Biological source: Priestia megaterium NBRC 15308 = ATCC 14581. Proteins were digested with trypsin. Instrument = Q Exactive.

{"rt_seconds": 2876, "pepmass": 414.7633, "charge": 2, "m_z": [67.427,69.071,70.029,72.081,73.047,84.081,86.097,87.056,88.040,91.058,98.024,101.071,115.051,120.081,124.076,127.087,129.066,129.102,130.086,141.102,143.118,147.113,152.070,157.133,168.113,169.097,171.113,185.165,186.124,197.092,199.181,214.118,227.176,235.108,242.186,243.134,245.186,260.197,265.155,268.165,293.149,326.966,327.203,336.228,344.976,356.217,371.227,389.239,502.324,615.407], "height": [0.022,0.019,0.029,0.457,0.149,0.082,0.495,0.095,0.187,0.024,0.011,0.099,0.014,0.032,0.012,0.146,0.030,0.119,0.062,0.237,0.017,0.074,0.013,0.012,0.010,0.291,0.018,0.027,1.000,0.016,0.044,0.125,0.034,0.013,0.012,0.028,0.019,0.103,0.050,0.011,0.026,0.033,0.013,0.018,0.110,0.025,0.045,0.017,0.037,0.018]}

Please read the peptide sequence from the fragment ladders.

In neutral form, the 2+ precursor at m/z 414.7633 has a mass of 827.512 Da.

y ladder from the C-terminus, baseline water + proton = 19.018:
y1 147.113: +128.095 = K
y2 260.197: +113.084 = L/I
y3 389.239: +129.042 = E
y4 502.324: +113.085 = L/I
y5 615.407: +113.083 = L/I
The whole peptide (MH+) lies 213.11 above the last y ion, matching perhaps G + R, or N + V (order unknown)

Stepping through the b ions from the N-terminus, beginning from a proton (1.007):
b2 214.118: +213.111 = perhaps G + R, or N + V (order unknown)
b3 327.203: +113.085 = L/I

These steps get as far as [gap 213.111]LLELK, leaving the gaps open. L stands for leucine or isoleucine, which have the same mass.

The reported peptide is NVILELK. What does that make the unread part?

213.111 = NV (calculated 213.111)
The whole peptide comes to 827.512 Da, against 827.512 measured.

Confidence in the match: secure
Peaks accounted for: 186.124 (a2+), 86.097 (imm L/I), 72.081 (imm V), 214.118 (b2+), 129.102 (y1-H2O+), 260.197 (y2+), 87.056 (a1+), 84.081 (imm K-NH3), 147.113 (y1+), 130.086 (y1-NH3+), 371.227 (y3-H2O+), 199.181 (int. IL-CO), 502.324 (y4+), 227.176 (int. IL), 243.134 (int. LE), 356.217 (int. ILE), 615.407 (y5+), 389.239 (y3+), 197.092 (b2-NH3+), 327.203 (b3+), 242.186 (y2-H2O+)